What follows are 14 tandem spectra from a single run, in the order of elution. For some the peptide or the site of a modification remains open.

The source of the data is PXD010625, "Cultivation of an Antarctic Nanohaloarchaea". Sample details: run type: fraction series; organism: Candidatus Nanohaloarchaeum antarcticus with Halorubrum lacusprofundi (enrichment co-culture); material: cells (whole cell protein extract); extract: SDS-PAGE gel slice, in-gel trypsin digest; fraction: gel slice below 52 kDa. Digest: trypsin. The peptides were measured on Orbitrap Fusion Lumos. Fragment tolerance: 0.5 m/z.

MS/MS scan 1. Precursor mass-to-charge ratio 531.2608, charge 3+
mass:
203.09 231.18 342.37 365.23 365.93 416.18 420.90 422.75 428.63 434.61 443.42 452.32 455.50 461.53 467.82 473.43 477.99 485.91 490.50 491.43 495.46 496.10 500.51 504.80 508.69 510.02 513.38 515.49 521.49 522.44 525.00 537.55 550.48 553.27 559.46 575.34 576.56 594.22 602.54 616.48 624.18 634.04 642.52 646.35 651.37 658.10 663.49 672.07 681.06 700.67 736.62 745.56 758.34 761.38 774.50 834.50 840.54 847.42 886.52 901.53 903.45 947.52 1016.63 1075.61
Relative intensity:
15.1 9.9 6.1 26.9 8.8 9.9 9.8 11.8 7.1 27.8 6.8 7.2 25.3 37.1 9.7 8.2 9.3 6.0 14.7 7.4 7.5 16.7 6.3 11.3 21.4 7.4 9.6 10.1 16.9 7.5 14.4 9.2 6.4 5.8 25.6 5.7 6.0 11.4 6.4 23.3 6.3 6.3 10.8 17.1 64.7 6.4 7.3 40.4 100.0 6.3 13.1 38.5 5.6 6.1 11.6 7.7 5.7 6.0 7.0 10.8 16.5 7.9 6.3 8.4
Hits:
1) TEENTLEKANQGEK via the M+1 peak (99%)
Mods: none
Neutral mass: 1590.761 Da (M+1 peak)
Order not shown by the fragments: T5-L6, A9-N10, Q11-K14
Fragment ions: y(4) at 461.53 | y(6) at 646.35 | y(7) at 774.50 | y(8) at 903.45 | y(8) 2+ at 452.32 | y(10) 2+ at 559.46 | y(11) 2+ at 616.48 | y(12) 2+ at 681.06 | y(13) 2+ at 745.56 | b(2) at 231.18 | b(8) 2+ at 473.43 | y(8)-NH3 at 886.52 | y(10)-H2O 2+ at 550.48 | y(12)-H2O 2+ at 672.07 | y(13)-H2O 2+ at 736.62 | a(2) at 203.09 | y(9) 2+ or b(9) 2+ at 508.69 | precursor-H2O 3+ at 525.00

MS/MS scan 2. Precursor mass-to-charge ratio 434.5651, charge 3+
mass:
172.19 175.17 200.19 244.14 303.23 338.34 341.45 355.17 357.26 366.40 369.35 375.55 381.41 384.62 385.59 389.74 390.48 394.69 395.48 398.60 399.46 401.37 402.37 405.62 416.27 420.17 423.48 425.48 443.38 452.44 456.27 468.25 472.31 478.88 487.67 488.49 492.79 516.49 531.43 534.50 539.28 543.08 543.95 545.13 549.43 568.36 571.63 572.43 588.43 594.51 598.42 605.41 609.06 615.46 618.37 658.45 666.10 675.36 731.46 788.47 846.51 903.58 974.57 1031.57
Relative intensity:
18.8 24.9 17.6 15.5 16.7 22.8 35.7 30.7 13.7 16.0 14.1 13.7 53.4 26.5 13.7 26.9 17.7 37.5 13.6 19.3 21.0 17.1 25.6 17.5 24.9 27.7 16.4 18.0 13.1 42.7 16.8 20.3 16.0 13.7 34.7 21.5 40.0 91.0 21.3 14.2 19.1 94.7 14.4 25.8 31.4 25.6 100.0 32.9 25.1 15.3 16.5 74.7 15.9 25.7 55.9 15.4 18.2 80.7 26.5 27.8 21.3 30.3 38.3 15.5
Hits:
1) AAQGADLSE(+57.02)VKR (55%)
2) AAQGAD(+57.02)LSEVKR (10%)
3) (+57.02)-AAQGADLSEVKR (5%)
Neutral mass: 1300.673 Da
Fragment ions for the leading candidate: y(1) at 175.17 | y(2) at 303.23 | y(3) at 402.37 | y(4) at 588.43 | y(5) at 675.36 | y(5) 2+ at 338.34 | y(6) at 788.47 | y(6) 2+ at 394.69 | y(7) at 903.58 | y(7) 2+ at 452.44 | y(8) at 974.57 | y(8) 2+ at 487.67 | y(9) at 1031.57 | y(9) 2+ at 516.49 | y(5)-NH3 at 658.45

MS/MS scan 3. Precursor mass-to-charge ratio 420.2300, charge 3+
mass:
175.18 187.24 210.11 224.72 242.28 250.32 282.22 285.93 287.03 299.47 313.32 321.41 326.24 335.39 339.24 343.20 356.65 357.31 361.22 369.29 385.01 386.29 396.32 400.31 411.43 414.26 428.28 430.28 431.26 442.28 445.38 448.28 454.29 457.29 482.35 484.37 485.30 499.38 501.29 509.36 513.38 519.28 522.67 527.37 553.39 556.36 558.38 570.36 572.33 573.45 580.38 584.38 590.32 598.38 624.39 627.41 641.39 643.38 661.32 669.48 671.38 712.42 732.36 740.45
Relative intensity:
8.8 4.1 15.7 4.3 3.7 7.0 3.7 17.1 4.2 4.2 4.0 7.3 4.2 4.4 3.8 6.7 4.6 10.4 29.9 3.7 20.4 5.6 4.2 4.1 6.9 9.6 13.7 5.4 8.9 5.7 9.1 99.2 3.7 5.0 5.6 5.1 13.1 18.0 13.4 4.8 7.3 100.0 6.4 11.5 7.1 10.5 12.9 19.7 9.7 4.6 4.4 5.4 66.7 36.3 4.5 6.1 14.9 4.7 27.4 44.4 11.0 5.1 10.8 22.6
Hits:
1) IKDAVAAAASGER (99%)
Mods: none
Neutral mass: 1257.668 Da
Order not shown by the fragments: I1-K2, G11-E12
Fragment ions: y(1) at 175.18 | y(3) at 361.22 | y(4) at 448.28 | y(5) at 519.28 | y(6) at 590.32 | y(7) at 661.32 | y(8) at 732.36 | b(2) at 242.28 | b(3) at 357.31 | b(4) at 428.28 | b(5) at 527.37 | b(6) at 598.38 | b(7) at 669.48 | b(8) at 740.45 | y(3)-H2O at 343.20 | y(4)-H2O at 430.28 | y(4)-NH3 at 431.26 | y(5)-H2O at 501.29 | y(6)-H2O at 572.33 | b(3)-H2O at 339.24 | b(6)-H2O at 580.38 | a(5) at 499.38 | precursor-H2O 3+ at 414.26

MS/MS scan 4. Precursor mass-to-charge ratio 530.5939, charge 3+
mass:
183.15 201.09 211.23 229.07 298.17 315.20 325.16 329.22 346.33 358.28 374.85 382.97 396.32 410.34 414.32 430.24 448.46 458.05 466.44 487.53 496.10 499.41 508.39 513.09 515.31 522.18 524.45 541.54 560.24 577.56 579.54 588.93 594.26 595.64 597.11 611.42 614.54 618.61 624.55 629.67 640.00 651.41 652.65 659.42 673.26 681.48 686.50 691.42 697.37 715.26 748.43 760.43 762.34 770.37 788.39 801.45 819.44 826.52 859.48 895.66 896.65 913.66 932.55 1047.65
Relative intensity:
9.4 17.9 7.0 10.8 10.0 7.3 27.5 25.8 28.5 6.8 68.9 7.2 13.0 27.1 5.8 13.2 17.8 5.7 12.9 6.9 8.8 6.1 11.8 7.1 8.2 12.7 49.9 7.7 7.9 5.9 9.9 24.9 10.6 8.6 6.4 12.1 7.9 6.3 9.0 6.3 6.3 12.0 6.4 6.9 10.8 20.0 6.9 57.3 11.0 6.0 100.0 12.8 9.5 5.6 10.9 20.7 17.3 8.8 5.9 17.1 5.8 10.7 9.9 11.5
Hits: no reliable match
Neutral mass: 1588.760 Da

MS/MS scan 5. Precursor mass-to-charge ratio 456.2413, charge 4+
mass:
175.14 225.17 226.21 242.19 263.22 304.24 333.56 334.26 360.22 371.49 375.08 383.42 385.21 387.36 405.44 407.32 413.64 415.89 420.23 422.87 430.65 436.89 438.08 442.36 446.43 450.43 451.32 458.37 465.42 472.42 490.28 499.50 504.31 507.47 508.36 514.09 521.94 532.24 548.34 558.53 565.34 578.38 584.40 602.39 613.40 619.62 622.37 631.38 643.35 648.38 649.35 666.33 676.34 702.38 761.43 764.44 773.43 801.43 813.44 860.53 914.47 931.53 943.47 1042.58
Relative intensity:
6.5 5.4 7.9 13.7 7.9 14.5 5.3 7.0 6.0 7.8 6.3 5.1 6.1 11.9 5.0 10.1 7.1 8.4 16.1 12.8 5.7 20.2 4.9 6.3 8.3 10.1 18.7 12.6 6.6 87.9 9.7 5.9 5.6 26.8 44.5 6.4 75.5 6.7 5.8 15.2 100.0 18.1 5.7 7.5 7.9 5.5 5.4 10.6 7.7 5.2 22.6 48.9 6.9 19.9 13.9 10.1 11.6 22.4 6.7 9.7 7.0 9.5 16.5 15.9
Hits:
1) LQAEGHHVAVLTGGFER via the M+1 peak (99%)
Mods: none
Neutral mass: 1820.936 Da (M+1 peak)
Order not shown by the fragments: L1-Q2, A3-E4, G5-H7
Fragment ions: y(1) at 175.14 | y(2) at 304.24 | y(3) at 451.32 | y(3) 2+ at 226.21 | y(4) at 508.36 | y(5) at 565.34 | y(6) at 666.33 | b(2) at 242.19 | b(4) at 442.36 | b(7) at 773.43 | b(7) 2+ at 387.36 | b(8) 2+ at 436.89 | b(9) at 943.47 | b(9) 2+ at 472.42 | b(10) at 1042.58 | b(10) 2+ at 521.94 | b(11) 2+ at 578.38 | y(4)-H2O at 490.28 | y(5)-NH3 at 548.34 | y(6)-NH3 at 649.35 | y(7)-H2O at 761.43 | y(8)-H2O at 860.53 | y(9)-H2O at 931.53 | y(11)-H2O 2+ at 584.40 | b(2)-NH3 at 225.17

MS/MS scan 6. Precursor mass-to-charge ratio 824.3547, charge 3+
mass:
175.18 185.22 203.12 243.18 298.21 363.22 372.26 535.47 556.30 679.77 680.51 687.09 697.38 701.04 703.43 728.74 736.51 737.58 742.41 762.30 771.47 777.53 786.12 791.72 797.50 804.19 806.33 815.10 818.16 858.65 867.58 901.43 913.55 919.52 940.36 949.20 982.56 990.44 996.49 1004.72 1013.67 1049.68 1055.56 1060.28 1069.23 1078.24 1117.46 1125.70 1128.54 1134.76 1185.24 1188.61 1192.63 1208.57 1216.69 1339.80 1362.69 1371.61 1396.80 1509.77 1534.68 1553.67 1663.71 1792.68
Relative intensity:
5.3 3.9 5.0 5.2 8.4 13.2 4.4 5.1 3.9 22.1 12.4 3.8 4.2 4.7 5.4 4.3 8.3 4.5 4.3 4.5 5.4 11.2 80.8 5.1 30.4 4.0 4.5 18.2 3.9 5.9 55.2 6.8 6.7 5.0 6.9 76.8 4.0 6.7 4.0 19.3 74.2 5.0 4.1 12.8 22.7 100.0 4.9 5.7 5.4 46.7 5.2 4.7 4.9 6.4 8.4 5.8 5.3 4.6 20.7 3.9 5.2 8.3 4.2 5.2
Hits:
1) TTIEEYYPDC(+57.02)ERGNYTDTSR via the M+1 peak (99%)
Mods: carbamidomethylation on C10
Neutral mass: 2470.042 Da (M+1 peak)
Order not shown by the fragments: P8-D9, C10-E11, G13-N14, Y15-D17, T18-R20
Fragment ions: y(3) at 363.22 | y(6) at 742.41 | y(8) at 913.55 | y(9) 2+ at 535.47 | y(11) 2+ at 679.77 | y(13) 2+ at 786.12 | y(14) 2+ at 867.58 | y(15) 2+ at 949.20 | y(16) 2+ at 1013.67 | y(17) 2+ at 1078.24 | y(18) 2+ at 1134.76 | y(19) 2+ at 1185.24 | b(2) at 203.12 | y(13)-NH3 at 1553.67 | y(16)-H2O 2+ at 1004.72 | b(2)-H2O at 185.22 | b(3)-H2O at 298.21 | b(5)-H2O at 556.30 | y(17)-H2O 2+ or y(9) at 1069.23 | precursor-H2O 3+ at 818.16

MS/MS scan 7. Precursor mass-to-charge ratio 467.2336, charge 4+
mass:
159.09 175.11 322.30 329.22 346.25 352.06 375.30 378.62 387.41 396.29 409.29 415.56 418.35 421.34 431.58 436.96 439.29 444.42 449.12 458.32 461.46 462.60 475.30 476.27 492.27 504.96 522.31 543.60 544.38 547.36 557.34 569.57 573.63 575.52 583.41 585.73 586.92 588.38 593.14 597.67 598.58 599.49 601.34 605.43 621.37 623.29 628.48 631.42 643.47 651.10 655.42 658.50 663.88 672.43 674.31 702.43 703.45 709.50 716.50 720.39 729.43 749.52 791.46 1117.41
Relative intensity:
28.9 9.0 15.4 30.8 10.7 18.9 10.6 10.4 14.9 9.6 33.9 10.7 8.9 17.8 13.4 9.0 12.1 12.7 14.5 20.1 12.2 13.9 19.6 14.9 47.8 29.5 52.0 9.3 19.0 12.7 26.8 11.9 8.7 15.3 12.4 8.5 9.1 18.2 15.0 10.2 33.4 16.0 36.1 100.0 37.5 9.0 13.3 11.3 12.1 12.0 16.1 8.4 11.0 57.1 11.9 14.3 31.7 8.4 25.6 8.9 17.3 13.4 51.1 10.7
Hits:
1) AAREEDWSD(+57.02)KVLSFR (45%)
2) AAREED(+57.02)WSDKVLSFR (25%)
Neutral mass: 1864.905 Da
Fragment ions for the leading candidate: y(1) at 175.11 | y(2) at 322.30 | y(3) at 409.29 | y(4) at 522.31 | y(5) at 621.37 | y(6) at 749.52 | y(7) 2+ at 461.46 | y(8) 2+ at 504.96 | y(13) 3+ at 575.52 | b(5) at 557.34 | b(6) at 672.43 | b(9) at 1117.41 | b(10) 2+ at 623.29 | b(12) 2+ at 729.43 | y(10) 2+ or b(6)-NH3 at 655.42 | immonium W at 159.09

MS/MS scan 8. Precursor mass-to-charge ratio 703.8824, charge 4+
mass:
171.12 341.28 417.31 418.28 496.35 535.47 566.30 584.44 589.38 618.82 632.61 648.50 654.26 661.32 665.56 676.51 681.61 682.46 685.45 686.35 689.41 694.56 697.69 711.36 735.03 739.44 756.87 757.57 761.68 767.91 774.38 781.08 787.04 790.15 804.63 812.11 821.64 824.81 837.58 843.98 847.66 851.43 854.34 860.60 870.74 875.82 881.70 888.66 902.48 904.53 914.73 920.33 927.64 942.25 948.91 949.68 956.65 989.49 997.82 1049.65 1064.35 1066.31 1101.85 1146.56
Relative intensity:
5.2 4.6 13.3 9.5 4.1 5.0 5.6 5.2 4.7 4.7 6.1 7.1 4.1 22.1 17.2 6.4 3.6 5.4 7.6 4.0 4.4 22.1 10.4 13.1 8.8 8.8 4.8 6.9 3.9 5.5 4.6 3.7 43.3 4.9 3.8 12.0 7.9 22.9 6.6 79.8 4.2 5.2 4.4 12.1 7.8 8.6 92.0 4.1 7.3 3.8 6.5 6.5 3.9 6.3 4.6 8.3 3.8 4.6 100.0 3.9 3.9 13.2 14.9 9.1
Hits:
1) AVLGLGVAHPGVVEGFHGAEFERPLPR via the M+1 peak (99%)
Mods: none
Neutral mass: 2811.500 Da (M+1 peak)
Order not shown by the fragments: A1-V2, L3-G4, G6-V7, P10-E14, G15-E20, F21-R27
Fragment ions: y(13) 2+ at 756.87 | y(18) 2+ at 997.82 | y(18) 3+ at 665.56 | y(19) 2+ at 1066.31 | y(19) 3+ at 711.36 | y(20) 2+ at 1101.85 | y(20) 3+ at 735.03 | y(22) 3+ at 787.04 | y(23) 3+ at 824.81 | b(2) at 171.12 | b(4) at 341.28 | b(8) at 681.61 | b(20) 2+ at 949.68 | b(17)-H2O 2+ at 812.11

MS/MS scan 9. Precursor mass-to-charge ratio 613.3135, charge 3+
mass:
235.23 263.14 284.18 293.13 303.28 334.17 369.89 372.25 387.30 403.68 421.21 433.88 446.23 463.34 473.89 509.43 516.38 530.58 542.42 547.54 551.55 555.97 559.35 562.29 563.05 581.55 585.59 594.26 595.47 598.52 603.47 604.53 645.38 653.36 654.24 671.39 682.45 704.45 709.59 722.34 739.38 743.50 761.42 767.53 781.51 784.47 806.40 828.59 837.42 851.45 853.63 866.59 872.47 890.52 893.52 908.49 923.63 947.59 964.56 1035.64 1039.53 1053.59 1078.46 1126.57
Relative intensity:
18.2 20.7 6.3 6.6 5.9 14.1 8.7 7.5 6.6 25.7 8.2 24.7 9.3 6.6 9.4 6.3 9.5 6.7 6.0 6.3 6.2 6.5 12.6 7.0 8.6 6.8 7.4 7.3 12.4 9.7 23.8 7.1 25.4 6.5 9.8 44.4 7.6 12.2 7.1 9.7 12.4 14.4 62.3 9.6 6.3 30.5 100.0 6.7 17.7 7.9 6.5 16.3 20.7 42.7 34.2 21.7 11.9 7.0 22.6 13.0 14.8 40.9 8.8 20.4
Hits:
1) DAKLNEIYEGTSEVLR via the M+1 peak (90%)
Mods: none
Neutral mass: 1836.919 Da (M+1 peak)
Order not shown by the fragments: D1-N5, V14-R16
Fragment ions: y(3) at 387.30 | y(4) at 516.38 | y(5) at 603.47 | y(6) at 704.45 | y(7) at 761.42 | y(8) at 890.52 | y(8) 2+ at 446.23 | y(9) at 1053.59 | b(5) at 542.42 | b(6) at 671.39 | b(7) at 784.47 | b(8) at 947.59 | y(7)-H2O at 743.50 | y(8)-H2O at 872.47 | b(6)-H2O at 653.36 | y(5) isotope at 604.53

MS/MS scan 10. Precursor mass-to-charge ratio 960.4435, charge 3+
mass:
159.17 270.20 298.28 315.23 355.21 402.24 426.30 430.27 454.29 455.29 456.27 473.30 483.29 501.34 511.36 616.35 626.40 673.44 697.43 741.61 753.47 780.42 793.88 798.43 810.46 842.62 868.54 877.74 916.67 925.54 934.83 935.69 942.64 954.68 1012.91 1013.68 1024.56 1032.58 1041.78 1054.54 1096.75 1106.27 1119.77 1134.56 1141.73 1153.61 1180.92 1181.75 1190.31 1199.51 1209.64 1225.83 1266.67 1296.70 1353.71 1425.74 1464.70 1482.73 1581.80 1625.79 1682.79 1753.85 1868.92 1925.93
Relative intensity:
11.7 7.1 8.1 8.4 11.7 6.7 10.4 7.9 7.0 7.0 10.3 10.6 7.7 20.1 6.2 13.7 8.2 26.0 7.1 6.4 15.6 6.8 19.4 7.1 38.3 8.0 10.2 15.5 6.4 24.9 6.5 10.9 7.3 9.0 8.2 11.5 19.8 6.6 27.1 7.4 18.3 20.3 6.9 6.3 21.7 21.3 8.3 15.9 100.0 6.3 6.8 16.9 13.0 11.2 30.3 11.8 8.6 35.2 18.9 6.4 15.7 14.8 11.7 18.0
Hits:
1) GGEWAPAEGVGDATVESLEVDH(+57.02)PESGAR (40%)
2) GGEWAPAEGVGDATVESLEVD(+57.02)HPESGAR (25%)
3) GGEWAPAEGVGDATVESLEVDHPE(+57.02)SGAR (10%)
Neutral mass: 2878.309 Da
Fragment ions for the leading candidate: y(6) at 616.35 | y(7) at 810.46 | y(8) at 925.54 | y(9) at 1024.56 | y(10) at 1153.61 | y(11) at 1266.67 | y(12) at 1353.71 | y(13) at 1482.73 | y(14) at 1581.80 | y(15) at 1682.79 | y(16) at 1753.85 | y(16) 2+ at 877.74 | y(17) at 1868.92 | y(18) at 1925.93 | y(19) 2+ at 1012.91 | y(20) 2+ at 1041.78 | y(21) 2+ at 1106.27 | y(22) 2+ at 1141.73 | y(23) 2+ at 1190.31 | y(23) 3+ at 793.88 | y(24) 2+ at 1225.83 | b(4) at 430.27 | b(8) at 798.43 | y(13)-H2O at 1464.70 | y(16)-H2O 2+ at 868.54 | y(20)-H2O 2+ at 1032.58 | b(5)-H2O at 483.29 | b(8)-H2O at 780.42 | a(4) at 402.24 | a(5) at 473.30 | b(5) or y(5)-H2O at 501.34 | b(23) 2+ or y(23)-H2O 2+ at 1180.92 | immonium W at 159.17

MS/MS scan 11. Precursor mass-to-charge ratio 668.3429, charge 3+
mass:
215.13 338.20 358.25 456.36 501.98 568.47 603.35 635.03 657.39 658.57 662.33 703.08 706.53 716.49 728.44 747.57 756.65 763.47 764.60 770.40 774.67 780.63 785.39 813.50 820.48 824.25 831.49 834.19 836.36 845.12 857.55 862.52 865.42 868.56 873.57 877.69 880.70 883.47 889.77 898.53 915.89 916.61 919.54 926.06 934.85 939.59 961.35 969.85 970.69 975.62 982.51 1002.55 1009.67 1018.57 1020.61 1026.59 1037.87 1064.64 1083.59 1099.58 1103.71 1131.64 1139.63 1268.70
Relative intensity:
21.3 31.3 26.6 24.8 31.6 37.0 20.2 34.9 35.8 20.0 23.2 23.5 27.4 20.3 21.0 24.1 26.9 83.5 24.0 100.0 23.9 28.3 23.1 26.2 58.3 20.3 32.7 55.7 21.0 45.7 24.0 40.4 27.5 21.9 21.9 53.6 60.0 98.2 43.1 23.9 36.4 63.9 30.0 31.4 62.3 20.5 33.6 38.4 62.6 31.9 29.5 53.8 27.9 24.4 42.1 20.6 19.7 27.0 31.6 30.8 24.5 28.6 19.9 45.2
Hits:
1) GASKIEAYVTVLTTDDYR via the M+1 peak (90%)
Mods: none
Neutral mass: 2002.007 Da (M+1 peak)
Order not shown by the fragments: G1-A7, T13-D16, Y17-R18
Fragment ions: y(2) at 338.20 | y(6) at 770.40 | y(7) at 883.47 | y(8) at 982.51 | y(9) at 1083.59 | b(7) at 657.39 | b(8) at 820.48 | b(9) at 919.54 | b(10) at 1020.61 | y(7)-H2O at 865.42 | b(10)-H2O 2+ at 501.98 | precursor-H2O 3+ at 662.33 | b(7) isotope at 658.57

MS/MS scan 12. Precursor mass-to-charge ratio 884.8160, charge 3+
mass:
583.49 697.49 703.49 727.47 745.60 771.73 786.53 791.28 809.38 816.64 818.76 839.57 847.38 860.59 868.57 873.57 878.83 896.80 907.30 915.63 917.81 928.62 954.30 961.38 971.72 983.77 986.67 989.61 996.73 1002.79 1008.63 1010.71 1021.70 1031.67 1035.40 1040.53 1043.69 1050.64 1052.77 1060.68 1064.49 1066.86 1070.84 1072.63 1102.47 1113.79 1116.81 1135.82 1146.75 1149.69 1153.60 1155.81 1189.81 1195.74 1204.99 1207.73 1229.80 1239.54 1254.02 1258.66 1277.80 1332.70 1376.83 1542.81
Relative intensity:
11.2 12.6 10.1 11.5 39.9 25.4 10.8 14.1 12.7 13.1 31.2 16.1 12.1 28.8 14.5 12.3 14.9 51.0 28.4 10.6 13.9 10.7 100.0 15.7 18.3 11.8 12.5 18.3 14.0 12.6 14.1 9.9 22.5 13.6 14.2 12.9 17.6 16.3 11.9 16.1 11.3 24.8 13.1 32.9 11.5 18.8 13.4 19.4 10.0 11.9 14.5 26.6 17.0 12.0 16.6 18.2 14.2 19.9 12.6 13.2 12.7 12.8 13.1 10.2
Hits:
1) LLREVVEAVREVWPDDQPVFVR via the M+1 peak (99%)
Mods: none
Neutral mass: 2651.426 Da (M+1 peak)
Order not shown by the fragments: R3-E4, A8-V12, P14-D15, Q17-P18, V19-F20
Fragment ions: y(6) at 745.60 | y(7) at 860.59 | y(9) at 1072.63 | y(10) at 1258.66 | y(15) 2+ at 907.30 | y(16) 2+ at 971.72 | y(18) 2+ at 1070.84 | y(20) 3+ at 809.38 | b(7) at 839.57 | b(12) 2+ at 697.49 | b(15) 2+ at 896.80 | b(16) 2+ at 954.30 | b(18) 2+ at 1066.86 | b(20) 2+ at 1189.81 | b(21) 2+ at 1239.54 | y(6)-H2O at 727.47 | b(10) 2+ or a(5) at 583.49 | precursor-H2O 3+ at 878.83

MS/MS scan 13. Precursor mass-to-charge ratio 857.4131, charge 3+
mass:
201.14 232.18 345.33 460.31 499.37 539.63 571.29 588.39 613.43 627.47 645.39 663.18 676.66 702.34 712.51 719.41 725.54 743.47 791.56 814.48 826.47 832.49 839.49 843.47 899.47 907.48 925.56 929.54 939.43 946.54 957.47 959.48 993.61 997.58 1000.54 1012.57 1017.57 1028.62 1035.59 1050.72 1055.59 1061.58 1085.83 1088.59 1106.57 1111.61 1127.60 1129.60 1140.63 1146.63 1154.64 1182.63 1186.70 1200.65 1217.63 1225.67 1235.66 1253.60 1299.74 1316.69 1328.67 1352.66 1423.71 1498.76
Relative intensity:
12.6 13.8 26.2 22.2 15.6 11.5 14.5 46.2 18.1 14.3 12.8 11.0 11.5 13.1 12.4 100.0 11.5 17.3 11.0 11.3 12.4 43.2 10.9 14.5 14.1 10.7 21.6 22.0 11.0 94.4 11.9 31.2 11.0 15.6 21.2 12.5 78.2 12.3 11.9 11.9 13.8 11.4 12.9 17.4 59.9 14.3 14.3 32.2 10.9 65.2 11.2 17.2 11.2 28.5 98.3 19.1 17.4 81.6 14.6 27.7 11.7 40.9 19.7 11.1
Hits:
1) AKDLADETDFFVAEANLMQDIGR via the M+1 peak (99%)
Mods: none
Neutral mass: 2569.217 Da (M+1 peak)
Order not shown by the fragments: A1-A5, D6-E7, T8-D9, G22-R23
Fragment ions: y(2) at 232.18 | y(3) at 345.33 | y(4) at 460.31 | y(5) at 588.39 | y(6) at 719.41 | y(7) at 832.49 | y(8) at 946.54 | y(9) at 1017.57 | y(10) at 1146.63 | y(11) at 1217.63 | y(12) at 1316.69 | b(5) at 499.37 | b(7) at 743.47 | b(9) at 959.48 | b(10) at 1106.57 | b(11) at 1253.60 | b(11) 2+ at 627.47 | b(12) at 1352.66 | b(13) at 1423.71 | b(13) 2+ at 712.51 | b(19) 2+ at 1055.59 | y(5)-NH3 at 571.29 | y(6)-NH3 at 702.34 | y(7)-H2O at 814.48 | y(8)-NH3 at 929.54 | y(9)-NH3 at 1000.54 | y(10)-NH3 at 1129.60 | y(11)-NH3 at 1200.65 | b(8)-H2O at 826.47 | b(10)-H2O at 1088.59 | b(11)-H2O at 1235.66

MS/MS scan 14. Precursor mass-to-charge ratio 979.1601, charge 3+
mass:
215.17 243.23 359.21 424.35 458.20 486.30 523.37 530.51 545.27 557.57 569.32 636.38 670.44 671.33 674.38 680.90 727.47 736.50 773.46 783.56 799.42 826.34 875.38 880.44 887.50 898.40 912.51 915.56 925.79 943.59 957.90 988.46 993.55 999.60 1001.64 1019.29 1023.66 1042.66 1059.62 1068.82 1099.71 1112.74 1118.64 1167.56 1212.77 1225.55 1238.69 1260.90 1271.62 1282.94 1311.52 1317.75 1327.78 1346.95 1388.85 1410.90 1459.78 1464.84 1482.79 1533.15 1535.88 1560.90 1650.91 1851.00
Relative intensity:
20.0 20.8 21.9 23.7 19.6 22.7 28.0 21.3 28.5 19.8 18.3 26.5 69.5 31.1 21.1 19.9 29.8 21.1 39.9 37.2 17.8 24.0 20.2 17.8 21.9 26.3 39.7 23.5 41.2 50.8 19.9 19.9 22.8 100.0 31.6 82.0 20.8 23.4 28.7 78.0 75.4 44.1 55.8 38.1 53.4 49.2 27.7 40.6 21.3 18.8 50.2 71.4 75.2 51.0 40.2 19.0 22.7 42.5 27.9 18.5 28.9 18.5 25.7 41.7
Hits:
1) IEAGDDVVVSVAEDAHDLGVAVVEALGER via the M+1 peak (99%)
Mods: none
Neutral mass: 2934.458 Da (M+1 peak)
Order not shown by the fragments: I1-E2, S10-V11, A12-E13, A21-V22, A25-R29
Fragment ions: y(5) at 545.27 | y(6) at 674.38 | y(7) at 773.46 | y(9) at 943.59 | y(10) at 1042.66 | y(11) at 1099.71 | y(12) at 1212.77 | y(13) at 1327.78 | y(14) at 1464.84 | y(15) at 1535.88 | y(16) at 1650.91 | y(16) 2+ at 826.34 | y(18) at 1851.00 | y(18) 2+ at 925.79 | y(20) 2+ at 1019.29 | y(21) 2+ at 1068.82 | y(23) 2+ at 1167.56 | y(24) 2+ at 1225.55 | y(25) 2+ at 1282.94 | y(26) 2+ at 1311.52 | y(27) 2+ at 1346.95 | b(2) at 243.23 | b(5) at 486.30 | b(8) at 799.42 | y(21)-H2O 2+ at 1059.62 | b(9)-H2O at 880.44 | a(2) at 215.17 | a(5) at 458.20 | b(9) or y(27) 3+ at 898.40